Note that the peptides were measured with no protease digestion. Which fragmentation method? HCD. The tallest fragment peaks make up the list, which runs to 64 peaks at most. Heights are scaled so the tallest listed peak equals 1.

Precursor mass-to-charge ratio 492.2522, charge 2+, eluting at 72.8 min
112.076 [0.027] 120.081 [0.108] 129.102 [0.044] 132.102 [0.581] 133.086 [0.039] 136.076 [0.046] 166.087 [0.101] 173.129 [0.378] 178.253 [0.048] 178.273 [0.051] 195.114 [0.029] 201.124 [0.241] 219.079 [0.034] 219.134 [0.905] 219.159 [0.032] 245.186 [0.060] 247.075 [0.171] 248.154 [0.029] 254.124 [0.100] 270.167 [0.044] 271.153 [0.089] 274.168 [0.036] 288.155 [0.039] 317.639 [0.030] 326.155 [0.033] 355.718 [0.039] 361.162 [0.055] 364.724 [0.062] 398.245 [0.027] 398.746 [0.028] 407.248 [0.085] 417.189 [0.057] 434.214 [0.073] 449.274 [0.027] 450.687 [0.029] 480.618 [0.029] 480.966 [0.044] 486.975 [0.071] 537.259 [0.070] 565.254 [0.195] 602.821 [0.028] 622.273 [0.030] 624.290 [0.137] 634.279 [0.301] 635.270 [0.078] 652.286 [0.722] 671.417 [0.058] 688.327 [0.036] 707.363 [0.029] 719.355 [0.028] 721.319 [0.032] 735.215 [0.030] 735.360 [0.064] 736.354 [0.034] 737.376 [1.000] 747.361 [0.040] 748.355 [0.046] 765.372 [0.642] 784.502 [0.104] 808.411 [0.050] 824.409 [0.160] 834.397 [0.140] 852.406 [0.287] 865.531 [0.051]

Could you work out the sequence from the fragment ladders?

The precursor is at m/z 492.2522, its charge is 2+, and its neutral mass is 982.490 Da.

The b ions, taken from the N-terminus, build up from a proton (1.007):
b2 271.153: +270.146 = perhaps N + R (order unknown)
b3 434.214: +163.061 = Y
b4 565.254: +131.040 = M
b5 652.286: +87.032 = S
b6 765.372: +113.086 = L/I
b7 852.406: +87.034 = S
Beyond the last b ion, up to the whole peptide (MH+, less water): 113.08 = L/I

Partial sequence: {270.146}YMSLSL. Any L could be I.

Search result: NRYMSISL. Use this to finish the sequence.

Gap 270.146 -> NR (270.144)
Calculated mass 982.491 Da; observed 982.490 Da.

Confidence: near certain
Explained peaks: 132.102 (y1+); 219.134 (y2+); 271.153 (b2+); 434.214 (b3+); 565.254 (b4+); 652.286 (b5+); 765.372 (b6+); 852.406 (b7+); 201.124 (y2-H2O+); 254.124 (b2-NH3+); 417.189 (b3-NH3+); 634.279 (b5-H2O+); 317.639 (b5-H2O++); 747.361 (b6-H2O+); 834.397 (b7-H2O+); 537.259 (a4+); 624.290 (a5+); 737.376 (a6+); 824.409 (a7+); 219.079 (int MS); 288.155 (int SIS); 136.076 (imm(Y))